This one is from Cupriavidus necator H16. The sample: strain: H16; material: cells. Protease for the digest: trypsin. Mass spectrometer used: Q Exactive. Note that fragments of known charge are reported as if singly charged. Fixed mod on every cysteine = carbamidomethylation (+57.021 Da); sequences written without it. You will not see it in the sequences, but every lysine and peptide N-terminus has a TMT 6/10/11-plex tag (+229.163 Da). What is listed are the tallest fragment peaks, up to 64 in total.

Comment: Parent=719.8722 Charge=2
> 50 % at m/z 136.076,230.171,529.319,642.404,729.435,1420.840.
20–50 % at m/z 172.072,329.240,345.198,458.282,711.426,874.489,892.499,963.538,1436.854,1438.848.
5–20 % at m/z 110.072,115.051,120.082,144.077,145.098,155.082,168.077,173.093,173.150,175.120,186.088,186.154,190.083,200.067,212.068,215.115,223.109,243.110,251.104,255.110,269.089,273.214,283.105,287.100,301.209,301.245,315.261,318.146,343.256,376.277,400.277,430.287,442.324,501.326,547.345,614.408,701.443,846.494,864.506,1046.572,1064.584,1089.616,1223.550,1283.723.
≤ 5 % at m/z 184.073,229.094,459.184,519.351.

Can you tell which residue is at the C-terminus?
Glycine (G).

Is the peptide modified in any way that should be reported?
No, none.

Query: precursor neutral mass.
From (m/z − 1.00728) × 2 we get 1437.730 Da.

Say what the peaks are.
  190.083 y3 +GGG
  345.198 b1 +D
  458.282 b2 +I
  529.319 b3 +A
  642.404 b4 +L
  729.435 b5 +S
  892.499 b6 +Y
  963.538 b7 +A
  1064.584 b8 +T
  115.051 y2-H2O
  172.072 y3-H2O
  287.100 y4-NH3
  459.184 y6-NH3
  711.426 b5-H2O
  874.489 b6-H2O
  1046.572 b8-H2O
  430.287 a2
  501.326 a3
  614.408 a4
  701.443 a5
  864.506 a6
  145.098 int. AT-CO
  155.082 int. AT-H2O
  173.093 int. AT
  186.088 int. AN
  223.109 int. SY-CO
  229.094 int. NGG
  243.110 int. ANG
  251.104 int. SY
  136.076 Y immonium
  230.171 cleaved tag

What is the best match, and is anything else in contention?
1. DIALSYATANGGG, 0.99

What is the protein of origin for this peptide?
Ketol-acid reductoisomerase (NADP(+)) (ilvC, Q0KCU2), residues 162 to 174.

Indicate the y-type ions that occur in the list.
y3.

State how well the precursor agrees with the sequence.
The error is -0.3 ppm relative to the theoretical m/z of 719.8724.

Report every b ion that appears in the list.
b1, b2, b3, b4, b5, b6, b7 and b8.